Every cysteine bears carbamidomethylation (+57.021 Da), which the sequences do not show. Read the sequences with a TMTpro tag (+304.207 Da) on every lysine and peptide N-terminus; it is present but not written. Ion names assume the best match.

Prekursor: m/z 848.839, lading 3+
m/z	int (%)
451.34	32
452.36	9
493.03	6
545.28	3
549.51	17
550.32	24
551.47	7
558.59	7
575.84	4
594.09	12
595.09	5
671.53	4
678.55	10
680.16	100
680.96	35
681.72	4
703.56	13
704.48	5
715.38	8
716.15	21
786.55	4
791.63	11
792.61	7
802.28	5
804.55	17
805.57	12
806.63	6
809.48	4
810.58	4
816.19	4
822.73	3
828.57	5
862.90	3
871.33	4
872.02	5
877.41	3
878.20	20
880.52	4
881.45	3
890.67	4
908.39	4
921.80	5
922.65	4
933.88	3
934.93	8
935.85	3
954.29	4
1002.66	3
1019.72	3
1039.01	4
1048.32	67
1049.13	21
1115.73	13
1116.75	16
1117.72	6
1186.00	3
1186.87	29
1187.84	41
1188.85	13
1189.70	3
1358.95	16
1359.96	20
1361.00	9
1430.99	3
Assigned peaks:
- 451.34: y1+
- 452.36: y1+ iso1
- 594.09: b9++
- 678.55: y3+
- 680.16: y10++
- 703.56: b4+
- 704.48: b4+ iso1
- 715.38: y11++
- 786.55: b5-H2O+
- 791.63: y4+
- 792.61: y4+ iso1
- 804.55: b5+
- 822.73: y13++
- 871.33: y14++
- 890.67: y5+
- 921.80: y15++
- 1002.66: b7+
- 1115.73: b8+
- 1186.87: b9+
- 1358.95: y10+
Best candidate: DGLITPTIAPN(+0.98)GAQVLQVK - 80%; DGLITPTIAPNGAQ(+0.98)VLQVK - 15%
Localization is not certain.
Organism: Homo sapiens

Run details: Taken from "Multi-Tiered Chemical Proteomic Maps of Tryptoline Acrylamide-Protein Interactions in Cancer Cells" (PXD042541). The biological source of the sample is Homo sapiens. The digest was prepared with trypsin. The technique used to fragment the peptides was CID. The fragment scans are low resolution (about ±0.5 m/z).